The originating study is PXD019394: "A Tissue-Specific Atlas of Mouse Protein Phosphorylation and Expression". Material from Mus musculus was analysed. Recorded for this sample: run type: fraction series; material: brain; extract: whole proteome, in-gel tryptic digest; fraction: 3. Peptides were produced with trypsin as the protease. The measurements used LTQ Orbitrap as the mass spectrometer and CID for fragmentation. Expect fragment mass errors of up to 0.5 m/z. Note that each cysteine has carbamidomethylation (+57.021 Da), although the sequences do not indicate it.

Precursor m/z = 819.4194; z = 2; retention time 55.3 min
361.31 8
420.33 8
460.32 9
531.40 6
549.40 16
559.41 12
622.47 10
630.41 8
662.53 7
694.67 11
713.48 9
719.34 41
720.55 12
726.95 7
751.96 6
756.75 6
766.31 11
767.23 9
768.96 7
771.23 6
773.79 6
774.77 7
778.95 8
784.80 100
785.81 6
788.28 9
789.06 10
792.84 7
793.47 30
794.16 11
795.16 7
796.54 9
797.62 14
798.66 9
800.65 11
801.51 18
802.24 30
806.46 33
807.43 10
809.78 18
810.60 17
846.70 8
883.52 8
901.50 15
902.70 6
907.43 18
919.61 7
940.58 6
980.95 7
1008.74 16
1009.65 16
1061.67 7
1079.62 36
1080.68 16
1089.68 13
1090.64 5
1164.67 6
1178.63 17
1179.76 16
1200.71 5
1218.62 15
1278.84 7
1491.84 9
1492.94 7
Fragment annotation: y3 +CIK = 420.33, y4 +E = 549.40, y5 +L = 662.53, y6 +G = 719.34, y7 +S = 806.46, y8 +T = 907.43, y9 +T = 1008.74, y10 +A = 1079.62, y11 +V = 1178.63, b3 +SCL = 361.31, b4 +V = 460.32, b5 +V = 559.41, b6 +A = 630.41, b9 +TTS = 919.61, b11 +GL = 1089.68, b12 +E = 1218.62, b14 +CI = 1491.84, b7-H2O = 713.48, b9-H2O = 901.50, b12-H2O = 1200.71, y7 M+1 = 807.43, y10 M+1 = 1080.68, b11 M+1 = 1090.64, b14 M+1 = 1492.94
Sequence: SCLVVATTSGLECIK [very strong]
Modifications: only the fixed ones; Molecular formula: C68H120N18O24S2; Mass error: +4.8 ppm; Share of listed intensity explained: 40%; Backbone bonds with an ion: 11 of 14; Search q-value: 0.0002; Protein: E3 ubiquitin-protein ligase (Ubr1, Q2M4I1); Measured neutral mass: 1636.824 Da